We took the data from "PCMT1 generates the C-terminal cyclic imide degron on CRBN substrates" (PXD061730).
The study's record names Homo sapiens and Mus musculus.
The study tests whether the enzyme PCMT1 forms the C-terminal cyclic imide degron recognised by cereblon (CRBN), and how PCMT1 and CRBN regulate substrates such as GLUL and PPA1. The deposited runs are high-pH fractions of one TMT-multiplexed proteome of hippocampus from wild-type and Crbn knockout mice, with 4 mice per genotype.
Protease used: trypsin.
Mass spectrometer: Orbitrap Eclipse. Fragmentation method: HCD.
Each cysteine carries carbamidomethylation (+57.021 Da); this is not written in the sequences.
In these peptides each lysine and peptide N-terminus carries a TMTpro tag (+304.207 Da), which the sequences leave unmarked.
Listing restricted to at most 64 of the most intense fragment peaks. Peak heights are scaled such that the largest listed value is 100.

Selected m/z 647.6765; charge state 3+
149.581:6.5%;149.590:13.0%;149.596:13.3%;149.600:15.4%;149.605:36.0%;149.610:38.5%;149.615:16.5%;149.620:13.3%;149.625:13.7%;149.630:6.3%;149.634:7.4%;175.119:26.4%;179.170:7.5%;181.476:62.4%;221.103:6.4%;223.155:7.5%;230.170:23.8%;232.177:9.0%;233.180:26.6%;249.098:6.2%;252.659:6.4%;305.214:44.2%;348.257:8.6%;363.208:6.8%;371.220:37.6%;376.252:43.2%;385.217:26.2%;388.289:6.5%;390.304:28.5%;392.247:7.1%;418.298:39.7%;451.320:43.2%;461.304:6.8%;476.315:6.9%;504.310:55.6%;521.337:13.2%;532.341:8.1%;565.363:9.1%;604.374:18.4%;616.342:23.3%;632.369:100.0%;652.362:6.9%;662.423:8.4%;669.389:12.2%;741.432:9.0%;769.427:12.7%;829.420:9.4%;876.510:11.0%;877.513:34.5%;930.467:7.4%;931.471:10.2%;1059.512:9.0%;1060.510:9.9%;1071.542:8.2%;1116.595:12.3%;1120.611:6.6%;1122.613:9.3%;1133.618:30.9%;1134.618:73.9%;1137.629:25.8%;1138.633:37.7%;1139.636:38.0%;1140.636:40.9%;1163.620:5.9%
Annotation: 305.214 -> cleaved tag; 348.257 -> a1; 376.252 -> b1; 385.217 -> b4++; 451.320 -> y1; 476.315 -> a2; 504.310 -> b2; 604.374 -> a3; 632.369 -> b3; 652.362 -> y2-NH3; 669.389 -> y2; 741.432 -> a4; 769.427 -> b4; 829.420 -> y3; 930.467 -> y4; 1059.512 -> y5; 1060.510 -> y5 13C
Candidate: AQQHIETCW(diox)K
Assignment confidence: 90%
PTMs: dioxidation on W9; Elemental formula: C72[13C]14H135N19[15N]4O25S; Monoisotopic mass: 1940.0071 Da; Precursor mass error: +0.3 ppm; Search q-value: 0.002